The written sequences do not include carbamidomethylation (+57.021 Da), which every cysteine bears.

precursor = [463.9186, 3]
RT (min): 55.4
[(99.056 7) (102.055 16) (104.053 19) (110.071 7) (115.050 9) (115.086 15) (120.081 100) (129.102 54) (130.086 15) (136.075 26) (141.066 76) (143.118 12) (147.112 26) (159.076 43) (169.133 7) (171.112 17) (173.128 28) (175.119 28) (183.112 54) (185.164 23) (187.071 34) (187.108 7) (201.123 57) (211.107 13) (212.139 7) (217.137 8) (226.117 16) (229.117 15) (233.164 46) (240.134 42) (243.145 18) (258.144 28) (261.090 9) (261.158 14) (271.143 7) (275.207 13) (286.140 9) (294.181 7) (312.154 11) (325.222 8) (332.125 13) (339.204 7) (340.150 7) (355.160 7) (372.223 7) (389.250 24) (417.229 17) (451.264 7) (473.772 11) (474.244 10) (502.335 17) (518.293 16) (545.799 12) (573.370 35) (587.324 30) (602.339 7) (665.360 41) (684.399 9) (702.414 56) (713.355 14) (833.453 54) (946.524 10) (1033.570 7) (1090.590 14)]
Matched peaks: 147.112 [y1 +K]; 275.207 [y2 +K]; 389.250 [y3 +N]; 502.335 [y4 +L]; 573.370 [y5 +A]; 702.414 [y6 +E]; 833.453 [y7 +M]; 417.229 [y7^2]; 473.772 [y8^2 +L]; 1033.570 [y9 +S]; 1090.590 [y10 +G]; 545.799 [y10^2]; 602.339 [y11^2 +L]; 187.071 [b2 +AD]; 129.102 [y1-H2O]; 130.086 [y1-NH3]; 372.223 [y3-NH3]; 684.399 [y6-H2O]; 159.076 [a2]; 240.134 [internal LGS-H2O]; 258.144 [internal LGS]; 286.140 [internal DLG]; 332.125 [internal MEA]; 102.055 [imm(E)]; 104.053 [imm(M)]
Interpretation: ADLGSLMEALNKK (firm, 99%)
Modifications: none | Formula: C59H104N16O20S | Monoisotopic mass: 1388.7334 Da | Error: +0.4 ppm | Bond coverage: 11 of 12 | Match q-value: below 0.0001 | Taxon: Phaeodactylum tricornutum | Neutral mass: 1388.734 Da

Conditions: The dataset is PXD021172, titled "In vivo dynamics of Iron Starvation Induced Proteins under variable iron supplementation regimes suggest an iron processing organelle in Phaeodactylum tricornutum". Species of origin: Phaeodactylum tricornutum. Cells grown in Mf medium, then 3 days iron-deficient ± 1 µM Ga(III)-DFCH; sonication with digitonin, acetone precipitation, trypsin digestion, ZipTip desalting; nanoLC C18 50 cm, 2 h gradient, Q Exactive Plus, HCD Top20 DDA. Conditions of this sample: material: cells. Digestion protease: trypsin. The instrument in this experiment was Q Exactive Plus.